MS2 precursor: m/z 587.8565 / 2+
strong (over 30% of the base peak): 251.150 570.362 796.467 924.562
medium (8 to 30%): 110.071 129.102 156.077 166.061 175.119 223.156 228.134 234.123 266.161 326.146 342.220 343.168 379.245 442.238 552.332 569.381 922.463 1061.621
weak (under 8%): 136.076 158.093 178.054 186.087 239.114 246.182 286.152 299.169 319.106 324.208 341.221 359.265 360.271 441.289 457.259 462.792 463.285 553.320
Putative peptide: IHKPVSLQPR [leaning, 75%]
Neutral mass: 1173.698 Da
Peak labels: 110.07 (imm(H)), 158.09 (y1-NH3), 175.12 (y1), 223.16 (a2), 251.15 (b2), 266.16 (HK internal), 379.25 (b3), 796.47 (y7), 924.56 (y8), 1061.62 (y9)

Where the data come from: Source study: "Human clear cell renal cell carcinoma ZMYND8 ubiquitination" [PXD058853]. Source species: Homo sapiens. The enzyme used for digestion was trypsin. The experiment used LTQ Orbitrap Elite as its mass spectrometer. Fragment peaks have been charge-reduced to 1+ wherever their charge could be determined.